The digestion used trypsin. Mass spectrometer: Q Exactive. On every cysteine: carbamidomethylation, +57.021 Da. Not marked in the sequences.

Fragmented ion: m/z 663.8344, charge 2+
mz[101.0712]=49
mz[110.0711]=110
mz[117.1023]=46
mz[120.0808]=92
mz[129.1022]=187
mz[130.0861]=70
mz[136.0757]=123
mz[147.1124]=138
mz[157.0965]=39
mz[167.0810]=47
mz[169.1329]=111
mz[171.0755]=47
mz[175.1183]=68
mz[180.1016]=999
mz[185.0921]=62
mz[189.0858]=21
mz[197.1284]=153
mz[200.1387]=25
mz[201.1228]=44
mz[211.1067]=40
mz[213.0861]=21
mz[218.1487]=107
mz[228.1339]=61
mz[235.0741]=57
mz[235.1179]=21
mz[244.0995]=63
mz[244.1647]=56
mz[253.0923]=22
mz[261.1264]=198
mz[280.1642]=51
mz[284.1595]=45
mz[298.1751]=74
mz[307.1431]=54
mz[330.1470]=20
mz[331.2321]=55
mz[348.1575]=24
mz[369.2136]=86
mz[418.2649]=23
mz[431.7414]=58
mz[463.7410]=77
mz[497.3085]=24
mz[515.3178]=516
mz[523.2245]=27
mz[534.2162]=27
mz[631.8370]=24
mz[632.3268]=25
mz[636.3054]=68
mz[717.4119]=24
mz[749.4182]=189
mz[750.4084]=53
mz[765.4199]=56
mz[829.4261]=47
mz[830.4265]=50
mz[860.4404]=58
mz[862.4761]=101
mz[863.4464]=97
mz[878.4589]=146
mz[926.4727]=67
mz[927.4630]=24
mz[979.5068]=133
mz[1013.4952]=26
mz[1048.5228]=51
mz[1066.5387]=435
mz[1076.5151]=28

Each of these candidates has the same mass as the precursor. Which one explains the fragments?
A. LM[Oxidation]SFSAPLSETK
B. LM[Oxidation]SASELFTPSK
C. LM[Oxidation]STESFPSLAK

Answer: C (LM[Oxidation]STESFPSLAK). The b and y ions that match come to 6 for A, 5 for B and 11 for C.

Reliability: high, 99%
Explained peaks:
ion	m/z
F immonium	120.0808
y1-18	129.1022
y1-17	130.0861
y1	147.1124
b2-64	197.1284
y2-18	200.1387
y2-17	201.1228
y2	218.1487
b2	261.1264
int. PSL-18	280.1642
b3-64	284.1595
int. PSL	298.1751
b3-18	330.1470
y3	331.2321
b3	348.1575
int. PSLA	369.2136
y4	418.2649
y5-18	497.3085
y5	515.3178
precursor-64^2+	631.8370
y7	749.4182
y8	878.4589
y9	979.5068
y10-18	1048.5228
y10	1066.5387